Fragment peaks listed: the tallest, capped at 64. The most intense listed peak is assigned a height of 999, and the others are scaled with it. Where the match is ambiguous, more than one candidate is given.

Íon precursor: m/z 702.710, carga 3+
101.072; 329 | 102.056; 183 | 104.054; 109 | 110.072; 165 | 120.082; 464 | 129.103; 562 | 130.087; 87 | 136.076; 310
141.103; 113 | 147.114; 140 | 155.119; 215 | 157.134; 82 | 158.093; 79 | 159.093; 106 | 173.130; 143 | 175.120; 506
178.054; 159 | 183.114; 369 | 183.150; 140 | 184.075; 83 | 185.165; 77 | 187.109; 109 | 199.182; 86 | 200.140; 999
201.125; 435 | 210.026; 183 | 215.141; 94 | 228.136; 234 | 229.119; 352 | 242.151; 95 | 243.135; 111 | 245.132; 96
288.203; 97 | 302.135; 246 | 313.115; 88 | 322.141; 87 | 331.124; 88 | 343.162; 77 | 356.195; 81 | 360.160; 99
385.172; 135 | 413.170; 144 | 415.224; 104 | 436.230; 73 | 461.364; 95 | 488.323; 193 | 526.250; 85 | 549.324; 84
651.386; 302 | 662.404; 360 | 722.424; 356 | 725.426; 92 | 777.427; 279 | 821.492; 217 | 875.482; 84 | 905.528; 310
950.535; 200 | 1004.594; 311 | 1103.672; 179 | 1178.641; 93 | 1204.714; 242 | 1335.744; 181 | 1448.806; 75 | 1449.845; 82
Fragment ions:
ion	m/z
y1	175.120
y3	436.230
y4	549.324
y5	662.404
y6	777.427
y7	905.528
y8	1004.594
y9	1103.672
y10	1204.714
y11	1335.744
y15²⁺	875.482
b2	228.136
b3	356.195
y1-NH3	158.093
a2	200.140
internal-SDV	302.135
internal-QSD-H2O	313.115
internal-QSD	331.124
internal-SDVL	415.224
immonium Q	101.072
immonium M	104.054
immonium F	120.082
Shortlist: {"NLQSDVLMTVVKDLLNFR at M+1": "possible, 55%", "N[Deamidated]LQSDVLMTVVKDLLNFR": "unlikely, 20%", "NLQ[Deamidated]SDVLMTVVKDLLNFR": "unlikely, 15%"}
Probable second peptide in the scan: VEMLDNLLDIEVAYSLLR (3+), giving b2 229.119, y2 288.203, b3 360.160, y4 488.323, y5 651.386, y6 722.424, y7 821.492, y8 950.535, y10 1178.641

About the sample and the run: Sample from Homo sapiens. Sample conditions: material: peripheral blood mononuclear cells; treatment: inflammatory stimulation; extract: nuclear proteins; method: Q Exactive LC-MS/MS. Proteins were proteolysed with trypsin. Frag. method: HCD.